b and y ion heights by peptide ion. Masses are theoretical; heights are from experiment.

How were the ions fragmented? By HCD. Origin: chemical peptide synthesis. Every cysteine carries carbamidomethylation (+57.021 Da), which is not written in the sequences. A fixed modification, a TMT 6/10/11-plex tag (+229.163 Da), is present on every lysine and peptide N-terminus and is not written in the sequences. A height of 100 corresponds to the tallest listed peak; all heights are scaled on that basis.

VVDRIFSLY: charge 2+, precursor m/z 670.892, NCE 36
• 182.0812  27.3 y1
• 295.1652  23.4 y2
• 329.2386  54.5 b1
• 350.2212  63.6 b4^2
• 382.1973  2.6 y3
• 406.7632  10.4 b5^2
• 428.3070  32.5 b2
• 480.2974  22.1 b6^2
• 523.8134  75.3 b7^2
• 529.2657  3.9 y4
• 543.3340  92.2 b3
• 580.3555  61.0 b8^2
• 699.4351  7.8 b4
• 798.4509  100.0 y6
• 913.4778  16.9 y7
• 959.5876  5.2 b6
• 1012.5462  80.5 y8
• 1046.6196  15.6 b7
• 1159.7036  5.2 b8

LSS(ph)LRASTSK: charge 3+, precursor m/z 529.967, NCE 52
• 343.2543  100.0 b1
• 376.2757  64.0 y1
• 430.2863  29.0 b2
• 439.7665  3.0 y6^2
• 463.3078  77.0 y2
• 496.3085  7.0 y7^2
• 564.3555  36.0 y3
• 651.3875  39.0 y4
• 722.4246  30.0 y5

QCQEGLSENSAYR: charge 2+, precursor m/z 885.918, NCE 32
• 175.1190  80.0 y1
• 358.2288  100.0 b1
• 518.2595  40.0 b2
• 610.2944  60.0 y5
• 646.3180  40.0 b3
• 775.3606  80.0 b4
• 826.3690  40.0 y7
• 832.3821  40.0 b5
• 945.4661  80.0 b6
• 996.4745  100.0 y9
• 1032.4982  20.0 b7
• 1125.5171  40.0 y10
• 1161.5408  60.0 b8
• 1253.5757  20.0 y11
• 1275.5837  20.0 b9
• 1413.6063  100.0 y12
• 1433.6528  20.0 b11
• 1596.7162  40.0 b12

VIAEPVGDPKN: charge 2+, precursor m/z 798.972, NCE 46
• 329.2386  100.0 b1
• 442.3227  66.0 b2
• 490.3187  12.0 y2
• 513.3598  50.0 b3
• 587.3714  77.0 y3
• 642.4024  31.0 b4
• 702.3984  1.0 y4
• 739.4551  6.0 b5
• 759.4199  3.0 y5
• 838.5236  2.0 b6
• 955.5410  3.0 y7
• 1010.5720  5.0 b8

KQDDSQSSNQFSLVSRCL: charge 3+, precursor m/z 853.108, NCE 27
• 415.7604  60.0 b3^2
• 473.2739  100.0 b4^2
• 535.2657  20.0 y4
• 580.8192  40.0 b6^2
• 624.3353  20.0 b7^2
• 724.8727  20.0 b9^2
• 788.9020  60.0 b10^2
• 834.4502  40.0 y7
• 862.4362  20.0 b11^2
• 981.5186  20.0 y8

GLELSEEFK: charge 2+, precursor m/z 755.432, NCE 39
• 287.1917  48.0 b1
• 376.2757  52.0 y1
• 400.2757  40.0 b2
• 523.3442  45.0 y2
• 529.3184  100.0 b3
• 642.4024  31.0 b4
• 652.3867  24.0 y3
• 729.4344  24.0 b5
• 781.4293  12.0 y4
• 858.4770  23.0 b6
• 868.4614  25.0 y5
• 981.5454  13.0 y6
• 987.5196  23.0 b7
• 1110.5880  7.0 y7
• 1134.5880  7.0 b8
• 1223.6721  3.0 y8

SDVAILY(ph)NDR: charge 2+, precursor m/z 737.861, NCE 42
• 175.1190  91.0 y1
• 290.1459  12.0 y2
• 317.2022  14.0 b1
• 404.1888  8.0 y3
• 432.2292  100.0 b2
• 531.2976  41.0 b3
• 602.3347  98.0 b4
• 647.2185  7.0 y4
• 715.4188  58.0 b5
• 760.3026  9.0 y5
• 828.5028  16.0 b6
• 873.3866  8.0 y6
• 944.4237  10.0 y7
• 1043.4922  23.0 y8
• 1071.5325  2.0 b7
• 1158.5190  3.0 y9

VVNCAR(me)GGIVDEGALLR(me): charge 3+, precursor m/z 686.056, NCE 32
• 189.1346  56.0 y1
• 302.2187  4.0 y2
• 329.2386  17.0 b1
• 415.3027  2.0 y3
• 428.3070  6.0 b2
• 472.2709  11.0 b6^2
• 500.7816  3.0 b7^2
• 529.2924  2.0 b8^2
• 542.3500  5.0 b3
• 543.3613  18.0 y5
• 585.8344  5.0 b9^2
• 635.3686  7.0 b10^2
• 672.4039  59.0 y6
• 677.8937  4.0 y13^2
• 692.8821  100.0 b11^2
• 702.3806  8.0 b4
• 757.4034  18.0 b12^2
• 757.9090  13.0 y14^2
• 773.4177  11.0 b5
• 785.9141  17.0 b13^2
• 787.4308  15.0 y7
• 814.9305  8.0 y15^2
• 821.4326  49.0 b14^2
• 864.4647  31.0 y16^2
• 877.9747  45.0 b15^2
• 886.4993  12.0 y8
• 934.5167  19.0 b16^2
• 943.5345  7.0 b6
• 1057.5774  2.0 b8
• 1113.6262  13.0 y11

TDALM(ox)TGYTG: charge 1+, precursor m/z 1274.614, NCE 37
• 331.2179  11.0 b1
• 446.2448  100.0 b2
• 517.2819  80.0 b3
• 630.3660  60.0 b4
• 777.4014  5.0 b5
• 878.4491  1.0 b6
• 935.4705  2.0 b7

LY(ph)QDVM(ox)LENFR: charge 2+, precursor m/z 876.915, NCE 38
• 175.1190  68.0 y1
• 322.1874  21.0 y2
• 343.2543  71.0 b1
• 436.2303  51.0 y3
• 565.2729  17.0 y4
• 586.2839  23.0 b2
• 678.3569  18.0 y5
• 714.3425  16.0 b3
• 829.3694  100.0 b4
• 924.4608  4.0 y7
• 928.4379  32.0 b5
• 1075.4733  5.0 b6
• 1317.6000  2.0 b8
• 1578.7113  3.0 b10

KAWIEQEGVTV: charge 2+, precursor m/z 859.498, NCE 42
• 118.0863  15.1 y1
• 219.1339  69.9 y2
• 543.8392  100.0 b5^2
• 587.4281  68.0 b1
• 607.8685  49.1 b6^2
• 658.4652  43.4 b2
• 672.3898  20.8 b7^2
• 700.9006  20.8 b8^2
• 844.5446  39.6 b3
• 957.6286  17.0 b4
• 1086.6711  17.0 b5
• 1214.7297  3.8 b6
• 1343.7723  1.9 b7

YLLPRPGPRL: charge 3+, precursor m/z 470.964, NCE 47
• 132.1019  2.0 y1
• 270.1686  2.0 y5^2
• 288.2030  1.0 y2
• 385.2558  4.0 y3
• 393.2336  100.0 b1
• 396.7456  5.0 y7^2
• 436.7814  7.0 b5^2
• 442.2773  8.0 y4
• 453.2876  7.0 y8^2
• 485.3078  2.0 b6^2
• 506.3176  67.0 b2
• 509.8297  2.0 y9^2
• 513.8185  8.0 b7^2
• 539.3300  29.0 y5
• 562.3449  1.0 b8^2
• 619.4017  20.0 b3
• 792.4839  2.0 y7